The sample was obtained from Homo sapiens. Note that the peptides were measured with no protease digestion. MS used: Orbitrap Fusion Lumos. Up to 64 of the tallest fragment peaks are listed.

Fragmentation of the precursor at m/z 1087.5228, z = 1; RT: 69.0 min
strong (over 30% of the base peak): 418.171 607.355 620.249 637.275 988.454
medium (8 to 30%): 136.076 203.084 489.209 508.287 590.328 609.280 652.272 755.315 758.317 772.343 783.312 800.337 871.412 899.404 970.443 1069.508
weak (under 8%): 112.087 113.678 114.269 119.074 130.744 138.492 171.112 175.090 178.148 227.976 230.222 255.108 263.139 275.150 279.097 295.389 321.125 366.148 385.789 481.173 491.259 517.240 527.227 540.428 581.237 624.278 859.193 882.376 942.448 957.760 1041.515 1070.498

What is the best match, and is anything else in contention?
MAYDRYVAV
How sure: high

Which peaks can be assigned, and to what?
immonium R-NH3 112.087, immonium Y 136.076, y2-H2O 171.112, a2 175.090, b2 203.084, internal YV 263.139, internal YD 279.097, b3 366.148, b4 481.173, y5-NH3 590.328, y5 607.355, a5 609.280, b5-NH3 620.249, b5 637.275, a6 772.343, b6-NH3 783.312, b6 800.337, a7 871.412, b7-NH3 882.376, b7 899.404, a8 942.448, b8 970.443, p-H2O 1069.508, p-NH3 1070.498